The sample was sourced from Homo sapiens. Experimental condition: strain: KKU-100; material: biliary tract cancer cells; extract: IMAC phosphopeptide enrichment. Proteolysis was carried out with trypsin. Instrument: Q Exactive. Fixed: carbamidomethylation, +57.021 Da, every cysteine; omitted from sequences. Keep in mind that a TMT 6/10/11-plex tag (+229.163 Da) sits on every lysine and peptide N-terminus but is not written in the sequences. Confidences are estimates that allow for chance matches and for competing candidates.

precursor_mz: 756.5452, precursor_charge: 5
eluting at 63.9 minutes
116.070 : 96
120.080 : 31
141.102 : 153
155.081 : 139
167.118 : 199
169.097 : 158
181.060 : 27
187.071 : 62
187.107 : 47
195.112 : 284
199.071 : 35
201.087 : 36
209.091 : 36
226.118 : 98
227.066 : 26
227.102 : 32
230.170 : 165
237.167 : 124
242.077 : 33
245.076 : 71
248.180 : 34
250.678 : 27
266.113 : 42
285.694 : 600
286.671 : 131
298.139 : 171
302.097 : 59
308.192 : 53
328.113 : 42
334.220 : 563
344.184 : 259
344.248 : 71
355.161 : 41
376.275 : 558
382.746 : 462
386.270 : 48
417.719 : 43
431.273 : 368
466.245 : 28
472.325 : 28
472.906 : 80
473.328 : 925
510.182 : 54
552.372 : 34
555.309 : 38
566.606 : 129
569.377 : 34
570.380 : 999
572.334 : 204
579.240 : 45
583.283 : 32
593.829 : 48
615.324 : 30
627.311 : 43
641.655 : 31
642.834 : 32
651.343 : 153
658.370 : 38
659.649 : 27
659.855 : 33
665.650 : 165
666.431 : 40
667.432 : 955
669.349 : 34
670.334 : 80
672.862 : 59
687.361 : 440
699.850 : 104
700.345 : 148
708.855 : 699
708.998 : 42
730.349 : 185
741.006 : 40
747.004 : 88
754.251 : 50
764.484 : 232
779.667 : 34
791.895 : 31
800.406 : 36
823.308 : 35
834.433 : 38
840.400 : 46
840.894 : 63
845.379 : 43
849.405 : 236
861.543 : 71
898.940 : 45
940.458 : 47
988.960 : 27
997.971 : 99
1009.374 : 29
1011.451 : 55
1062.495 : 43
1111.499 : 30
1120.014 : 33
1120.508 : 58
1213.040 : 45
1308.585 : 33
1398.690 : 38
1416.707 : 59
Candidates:
1) RADDFPVRDDPS[Phospho]DVT[Phospho]DEDEGPAEPPPPPK (0.99)
PTMs: phosphorylation on S12 and phosphorylation on T15
Elemental formula: C151[13C]8H244N38[15N]2O62P2
Backbone bonds with an ion: 14 of 28
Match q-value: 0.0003
Protein match: Rab-like protein 6 (RABL6, Q3YEC7)
Location: 585-613
Taxon: Homo sapiens
Precursor neutral mass: 3777.690 Da
Annotation:
* 120.080 = imm F
* 141.102 = PA-CO internal
* 155.081 = GP internal
* 167.118 = PP-CO internal
* 169.097 = PA internal
* 187.071 = AD internal
* 195.112 = PP internal
* 201.087 = AE internal
* 209.091 = EP-H2O internal
* 226.118 = GPA internal
* 227.066 = DE-H2O internal
* 227.102 = EP internal
* 230.170 = tag ion
* 237.167 = y2(2+)
* 245.076 = DE internal
* 285.694 = y3(2+)
* 286.671 = b3(2+)
* 298.139 = PAE internal
* 302.097 = ADD internal
* 328.113 = DDP internal
* 334.220 = y4(2+)
* 344.184 = b4(2+)
* 355.161 = EGPA internal
* 376.275 = y1
* 382.746 = y5(2+)
* 386.270 = b1
* 417.719 = b5(2+)
* 431.273 = y6(2+)
* 466.245 = b6(2+)
* 472.906 = b10(3+)
* 473.328 = y2
* 552.372 = y3-H2O
* 555.309 = b3-NH3
* 570.380 = y3
* 572.334 = b3
* 583.283 = PVRDD internal
* 593.829 = b8(2+)
* 642.834 = b9-NH3(2+)
* 651.343 = b9(2+)
* 667.432 = y4
* 669.349 = b4-H2O
* 670.334 = b4-NH3
* 687.361 = b4
* 699.850 = b10-H2O(2+)
* 700.345 = b10-NH3(2+)
* 708.855 = b10(2+)
* 764.484 = y5
* 791.895 = b12-H3PO4(2+)
* 834.433 = b5
* 849.405 = b13-H3PO4(2+)
* 861.543 = y6
* 898.940 = b14-H3PO4(2+)
* 1398.690 = b10-H2O
* 1416.707 = b10